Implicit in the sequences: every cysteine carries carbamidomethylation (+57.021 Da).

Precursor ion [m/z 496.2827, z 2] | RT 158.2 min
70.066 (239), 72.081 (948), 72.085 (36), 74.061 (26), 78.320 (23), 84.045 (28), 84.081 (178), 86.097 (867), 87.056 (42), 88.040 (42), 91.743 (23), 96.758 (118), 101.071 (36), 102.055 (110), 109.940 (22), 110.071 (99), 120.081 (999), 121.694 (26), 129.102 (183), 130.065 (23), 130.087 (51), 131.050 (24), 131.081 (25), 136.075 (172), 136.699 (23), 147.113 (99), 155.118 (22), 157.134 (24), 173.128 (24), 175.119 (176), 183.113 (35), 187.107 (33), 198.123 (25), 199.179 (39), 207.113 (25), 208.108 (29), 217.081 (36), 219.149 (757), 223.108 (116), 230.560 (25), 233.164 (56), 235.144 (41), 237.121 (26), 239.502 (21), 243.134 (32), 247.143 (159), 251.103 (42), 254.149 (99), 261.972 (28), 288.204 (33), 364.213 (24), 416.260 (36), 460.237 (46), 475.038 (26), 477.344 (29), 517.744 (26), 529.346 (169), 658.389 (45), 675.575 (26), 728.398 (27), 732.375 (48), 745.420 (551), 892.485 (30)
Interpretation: VFSEIQLR - very strong
Formula: C45H74N12O13; Calculated monoisotopic mass: 990.5498 Da; Intensity explained: 68%; Cleavages seen: 7 of 7; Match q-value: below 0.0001; Protein match: C-1-tetrahydrofolate synthase, cytoplasmic (TRIADDRAFT_49681, B3RLI4); Protein positions: 446-453; Measured neutral mass: 990.551 Da; Order not fixed by the main ion series: none
Interpreted peaks: 175.119 [y1], 288.204 [y2], 416.260 [y3], 529.346 [y4], 658.389 [y5], 745.420 [y6], 892.485 [y7], 247.143 [b2], 728.398 [y6-NH3], 364.213 [y6-H2O++], 219.149 [a2], 217.081 [SE internal], 243.134 [EI internal], 72.081 [imm. V], 84.045 [imm. E-H2O], 86.097 [imm. L/I], 101.071 [imm. Q], 102.055 [imm. E], 120.081 [imm. F]

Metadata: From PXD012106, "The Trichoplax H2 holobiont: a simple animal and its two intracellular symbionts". The sample material stems from Trichoplax sp. H2. The sample: material: whole animals. The digesting enzyme was trypsin. The measurements used Q Exactive as the mass spectrometer and HCD for fragmentation.